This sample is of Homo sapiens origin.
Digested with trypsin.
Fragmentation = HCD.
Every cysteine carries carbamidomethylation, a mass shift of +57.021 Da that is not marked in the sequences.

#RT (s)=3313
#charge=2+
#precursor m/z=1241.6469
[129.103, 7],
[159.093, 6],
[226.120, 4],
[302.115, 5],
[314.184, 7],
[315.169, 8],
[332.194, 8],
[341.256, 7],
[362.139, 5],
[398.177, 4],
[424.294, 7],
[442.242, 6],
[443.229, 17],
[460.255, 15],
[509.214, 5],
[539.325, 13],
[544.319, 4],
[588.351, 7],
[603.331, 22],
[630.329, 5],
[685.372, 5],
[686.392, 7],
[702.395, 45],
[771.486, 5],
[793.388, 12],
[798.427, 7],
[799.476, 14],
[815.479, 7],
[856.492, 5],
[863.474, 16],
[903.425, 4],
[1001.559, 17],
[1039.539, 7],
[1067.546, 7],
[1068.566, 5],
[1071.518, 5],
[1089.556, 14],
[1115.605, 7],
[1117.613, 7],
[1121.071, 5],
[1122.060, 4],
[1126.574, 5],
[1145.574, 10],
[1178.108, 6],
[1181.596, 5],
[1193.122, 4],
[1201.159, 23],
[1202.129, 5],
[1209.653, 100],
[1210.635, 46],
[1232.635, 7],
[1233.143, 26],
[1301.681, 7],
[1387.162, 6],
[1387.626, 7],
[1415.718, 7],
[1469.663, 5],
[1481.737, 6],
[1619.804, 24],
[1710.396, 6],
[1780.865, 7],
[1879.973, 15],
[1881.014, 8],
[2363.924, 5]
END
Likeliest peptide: KIVM(+15.99)DFLGFNWNWINKQQGK (99%)
Modifications: oxidation on M4; Molecular formula: C116H172N30O29S; Calculated monoisotopic mass: 2481.2627 Da; Explained intensity: 63%; Source protein: Hypoxia-inducible factor 1-alpha inhibitor (HIF1AN, Q9NWT6); Protein's organism: Homo sapiens; Measured neutral mass: 2481.279 Da
Peak identities: 129.10 is y1-H2O; 159.09 is imm(W); 314.18 is y3-H2O; 315.17 is y3-NH3; 332.19 is y3; 341.26 is b3; 362.14 is int. VM(+15.99)D; 424.29 is b4-CH4SO; 442.24 is y4-H2O; 443.23 is y4-NH3; 460.26 is y4; 539.33 is b5-CH4SO; 588.35 is y5; 685.37 is y6-NH3; 686.39 is b6-CH4SO; 702.40 is y6; 799.48 is b7-CH4SO; 815.48 is y7; 856.49 is b8-CH4SO; 863.47 is b7; 1001.56 is y8; 1071.52 is y17²⁺; 1115.61 is y9; 1117.61 is b10-CH4SO; 1121.07 is y18²⁺; 1181.60 is b10; 1209.65 is p-CH4SO²⁺; 1232.64 is p-H2O²⁺; 1233.14 is p-NH3²⁺; 1301.68 is y10; 1415.72 is y11; 1481.74 is b12; 1619.80 is y13; 1879.97 is y15